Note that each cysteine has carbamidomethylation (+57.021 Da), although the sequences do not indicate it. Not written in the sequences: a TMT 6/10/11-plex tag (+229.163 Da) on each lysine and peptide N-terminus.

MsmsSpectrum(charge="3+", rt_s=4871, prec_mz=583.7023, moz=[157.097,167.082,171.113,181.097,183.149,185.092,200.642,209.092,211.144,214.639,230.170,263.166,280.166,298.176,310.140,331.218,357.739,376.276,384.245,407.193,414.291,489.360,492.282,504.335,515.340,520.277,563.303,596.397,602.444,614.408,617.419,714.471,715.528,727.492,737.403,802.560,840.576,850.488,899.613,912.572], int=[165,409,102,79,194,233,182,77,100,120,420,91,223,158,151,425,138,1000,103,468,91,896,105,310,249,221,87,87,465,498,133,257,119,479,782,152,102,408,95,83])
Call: TPPPDLPSLLLK, probability 99%
Elemental formula: C77[13C]8H143N15[15N]2O21
Theoretical neutral mass: 1748.0854 Da
Precursor mass error: -0.2 ppm
Cleavages seen: 8 of 11
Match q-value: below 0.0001
Protein match: Putative ATP-dependent Clp protease proteolytic subunit-like (clpR, Q9L4P4)
Precursor neutral mass: 1748.085 Da
Ion assignments: internal PS-CO at 157.097 | internal PS-H2O at 167.082 | internal LP-CO at 183.149 | internal PS at 185.092 | internal LP at 211.144 | tag ion at 230.170 | internal LPS-H2O at 280.166 | internal LPS at 298.176 | internal PPD at 310.140 | b1 at 331.218 | y1 at 376.276 | internal PPPD at 407.193 | y2 at 489.360 | internal PPPDL at 520.277 | y3 at 602.444 | y4 at 715.528 | b5 at 737.403 | y5 at 802.560 | b6 at 850.488 | y6 at 899.613

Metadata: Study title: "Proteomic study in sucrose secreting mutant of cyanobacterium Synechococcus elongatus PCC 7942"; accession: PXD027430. Source organism: Synechococcus elongatus PCC 7942 = FACHB-805. Sample details: strain: PCC 7942. Digest: trypsin. These spectra were measured on Q Exactive HF.